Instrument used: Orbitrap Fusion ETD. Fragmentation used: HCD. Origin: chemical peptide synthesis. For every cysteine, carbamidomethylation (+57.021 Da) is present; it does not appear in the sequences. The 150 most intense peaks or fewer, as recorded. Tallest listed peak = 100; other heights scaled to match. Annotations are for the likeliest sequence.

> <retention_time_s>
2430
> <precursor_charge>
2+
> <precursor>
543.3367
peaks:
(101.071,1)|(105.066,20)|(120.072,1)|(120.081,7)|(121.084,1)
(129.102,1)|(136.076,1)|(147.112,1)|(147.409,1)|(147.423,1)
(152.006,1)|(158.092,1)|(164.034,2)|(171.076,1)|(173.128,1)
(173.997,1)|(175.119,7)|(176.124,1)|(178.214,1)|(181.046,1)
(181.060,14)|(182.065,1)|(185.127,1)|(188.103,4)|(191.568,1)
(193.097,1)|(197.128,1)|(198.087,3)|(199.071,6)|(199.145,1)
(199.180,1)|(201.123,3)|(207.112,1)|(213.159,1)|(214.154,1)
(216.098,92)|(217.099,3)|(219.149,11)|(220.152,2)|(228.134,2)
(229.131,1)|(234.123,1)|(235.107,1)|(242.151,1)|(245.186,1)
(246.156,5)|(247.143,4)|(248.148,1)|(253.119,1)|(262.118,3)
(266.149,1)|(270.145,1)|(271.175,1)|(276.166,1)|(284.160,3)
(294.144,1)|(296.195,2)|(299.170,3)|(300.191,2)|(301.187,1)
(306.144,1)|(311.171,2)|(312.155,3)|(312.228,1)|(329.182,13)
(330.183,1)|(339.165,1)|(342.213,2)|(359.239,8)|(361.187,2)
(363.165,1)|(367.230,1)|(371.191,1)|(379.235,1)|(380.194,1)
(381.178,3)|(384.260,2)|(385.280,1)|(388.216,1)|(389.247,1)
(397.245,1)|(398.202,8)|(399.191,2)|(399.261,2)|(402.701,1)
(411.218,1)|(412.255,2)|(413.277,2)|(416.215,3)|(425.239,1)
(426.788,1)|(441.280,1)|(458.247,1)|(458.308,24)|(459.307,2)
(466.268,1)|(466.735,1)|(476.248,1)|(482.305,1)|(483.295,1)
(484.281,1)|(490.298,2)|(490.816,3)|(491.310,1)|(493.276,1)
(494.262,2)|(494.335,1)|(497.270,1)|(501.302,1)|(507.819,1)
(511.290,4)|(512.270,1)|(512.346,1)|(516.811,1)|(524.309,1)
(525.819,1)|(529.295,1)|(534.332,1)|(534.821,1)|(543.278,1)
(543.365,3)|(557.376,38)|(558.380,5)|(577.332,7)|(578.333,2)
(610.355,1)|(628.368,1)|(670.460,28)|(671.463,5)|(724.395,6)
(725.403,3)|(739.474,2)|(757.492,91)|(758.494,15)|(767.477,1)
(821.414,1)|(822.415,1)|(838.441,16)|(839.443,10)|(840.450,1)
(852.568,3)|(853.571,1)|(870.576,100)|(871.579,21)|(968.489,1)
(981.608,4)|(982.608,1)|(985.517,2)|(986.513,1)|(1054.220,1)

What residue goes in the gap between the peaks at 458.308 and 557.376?
The spacing of 99.068 matches valine (V), whose residue mass is 99.068.

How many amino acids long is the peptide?
Residues: 10.

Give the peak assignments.
175.12 (y1 +R); 246.16 (y2 +A); 359.24 (y3 +I); 458.31 (y4 +V); 557.38 (y5 +V); 670.46 (y6 +L); 757.49 (y7 +S); 870.58 (y8 +L); 216.10 (b2 +SQ); 329.18 (b3 +L); 416.22 (b4 +S); 529.30 (b5 +L); 628.37 (b6 +V); 158.09 (y1-NH3); 229.13 (y2-NH3); 342.21 (y3-NH3); 441.28 (y4-NH3); 852.57 (y8-H2O); 426.79 (y8-H2O²⁺); 981.61 (y9-NH3); 490.82 (y9-H2O²⁺); 491.31 (y9-NH3²⁺); 198.09 (b2-H2O); 199.07 (b2-NH3); 311.17 (b3-H2O); 312.16 (b3-NH3); 398.20 (b4-H2O); 399.19 (b4-NH3); 511.29 (b5-H2O); 512.27 (b5-NH3); 610.36 (b6-H2O); 188.10 (a2); 301.19 (a3); 388.22 (a4); 501.30 (a5); 534.33 (precursor-H2O²⁺); 534.82 (precursor-NH3²⁺); 173.13 (internal LS-CO); 185.13 (internal IA); 199.15 (internal VV); 201.12 (internal LS); 213.16 (internal LV); 214.15 (internal QL-CO); 242.15 (internal QL); 300.19 (internal SLV); 312.23 (internal LVV); 399.26 (internal SLVV); 413.28 (internal LSLV); 101.07 (Imm-Q); 176.12 (y1 isotope); 217.10 (b2 isotope); 330.18 (b3 isotope); 459.31 (y4 isotope); 558.38 (y5 isotope); 671.46 (y6 isotope); 758.49 (y7 isotope); 853.57 (y8-H2O isotope); 871.58 (y8 isotope); 982.61 (y9-NH3 isotope)

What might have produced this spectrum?
SQLSLVVIAR [firm, 99%]

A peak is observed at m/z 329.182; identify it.
The peak at m/z 329.182 is b3: the first 3 residues (SQL), charge 1+.

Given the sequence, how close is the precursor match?
From the calculated m/z, 543.3375, an error of -1.5 ppm follows.

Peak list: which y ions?
y1, y2, y3, y4, y5, y6, y7 and y8.